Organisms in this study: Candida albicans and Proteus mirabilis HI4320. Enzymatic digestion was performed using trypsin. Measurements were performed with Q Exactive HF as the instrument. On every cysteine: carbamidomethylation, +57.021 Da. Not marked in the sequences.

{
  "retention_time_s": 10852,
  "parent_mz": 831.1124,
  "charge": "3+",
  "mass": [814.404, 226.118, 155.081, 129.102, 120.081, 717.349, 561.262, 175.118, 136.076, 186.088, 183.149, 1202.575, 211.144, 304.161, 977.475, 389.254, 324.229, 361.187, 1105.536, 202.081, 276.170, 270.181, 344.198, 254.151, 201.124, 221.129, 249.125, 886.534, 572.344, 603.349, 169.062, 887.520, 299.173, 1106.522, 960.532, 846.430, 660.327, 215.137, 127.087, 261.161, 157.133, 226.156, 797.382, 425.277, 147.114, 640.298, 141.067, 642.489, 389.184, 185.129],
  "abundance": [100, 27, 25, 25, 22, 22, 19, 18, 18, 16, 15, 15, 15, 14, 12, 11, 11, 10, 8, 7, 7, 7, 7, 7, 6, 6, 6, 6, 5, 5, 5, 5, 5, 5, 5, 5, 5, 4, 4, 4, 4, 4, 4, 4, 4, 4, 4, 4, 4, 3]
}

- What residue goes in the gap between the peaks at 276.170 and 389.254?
  With a residue mass of 113.084, leucine or isoleucine (L/I) matches the gap of 113.084.

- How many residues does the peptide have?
  Number of residues: 23.

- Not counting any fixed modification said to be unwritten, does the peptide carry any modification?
  Nope.

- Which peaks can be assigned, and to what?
  120.081: immonium F
127.087: int. PG-CO
136.076: immonium Y
155.081: int. PG
175.118: y1
183.149: int. LP-CO
211.144: int. LP
215.137: int. IT
221.129: int. TF-CO
226.118: int. PGA
249.125: int. TF
254.151: int. PGV
261.161: int. FI
276.170: b2
304.161: y2
324.229: int. LPI
389.184: int. PGAY
389.254: b3
425.277: int. PIIT
561.262: y5
572.344: int. PIITF
660.327: y6
717.349: y7
797.382: y8-NH3
814.404: y8
977.475: y9
1105.536: y11
1202.575: y12

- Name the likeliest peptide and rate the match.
  FKLPIITFIDTPGAYPGVGAEER
Posterior probability: 99%

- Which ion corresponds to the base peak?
  m/z 814.404 represents y8, namely the last 8 residues (PGVGAEER), charge 1+.

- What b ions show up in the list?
  b2 and b3.

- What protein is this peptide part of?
  Acetyl-coenzyme A carboxylase carboxyl transferase subunit alpha (accA_1, A0A1Z1SSQ4, Proteus mirabilis), residues 153 to 175.